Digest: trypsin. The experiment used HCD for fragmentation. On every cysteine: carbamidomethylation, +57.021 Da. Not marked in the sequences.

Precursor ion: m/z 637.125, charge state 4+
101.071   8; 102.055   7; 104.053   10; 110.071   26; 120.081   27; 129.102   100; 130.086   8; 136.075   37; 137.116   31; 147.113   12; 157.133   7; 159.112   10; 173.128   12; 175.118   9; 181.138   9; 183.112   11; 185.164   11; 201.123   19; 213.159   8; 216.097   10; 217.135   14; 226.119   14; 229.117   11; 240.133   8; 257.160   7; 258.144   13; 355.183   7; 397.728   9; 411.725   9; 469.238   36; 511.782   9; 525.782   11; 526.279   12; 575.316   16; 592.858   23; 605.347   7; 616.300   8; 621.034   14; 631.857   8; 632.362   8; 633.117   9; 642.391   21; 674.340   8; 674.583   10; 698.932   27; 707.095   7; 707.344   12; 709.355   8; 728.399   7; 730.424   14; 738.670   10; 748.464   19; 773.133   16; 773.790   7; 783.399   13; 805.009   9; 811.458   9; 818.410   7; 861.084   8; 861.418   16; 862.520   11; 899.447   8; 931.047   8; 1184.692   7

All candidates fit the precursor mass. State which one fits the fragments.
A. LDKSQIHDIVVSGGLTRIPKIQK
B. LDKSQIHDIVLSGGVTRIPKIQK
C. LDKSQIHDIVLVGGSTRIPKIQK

Chosen: C (LDKSQIHDIVLVGGSTRIPKIQK).

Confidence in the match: 99%
Peak identities:
  129.102 y1-H2O
  469.238 b8(2+)
  698.932 y13(2+)
  110.071 imm(H)
  592.858 y11(2+)
  642.391 y12(2+)
  201.123 a2
  748.464 y14(2+)
  773.133 y21(3+)
  575.316 b10(2+)
  730.424 y20(3+)
  621.034 y17(3+)
  258.144 y2-NH3
  147.113 y1
  526.279 b9(2+) 13C
  862.520 y16(2+)
  525.782 b9(2+)
  229.117 b2
  811.458 y22(3+)
  411.725 b7(2+)
  805.009 y15(2+)
  101.071 imm(Q)
  632.362 b11(2+) 13C
  931.047 y17(2+)
  130.086 y1-NH3
  631.857 b11(2+)
  257.160 y2-H2O
  1184.692 y11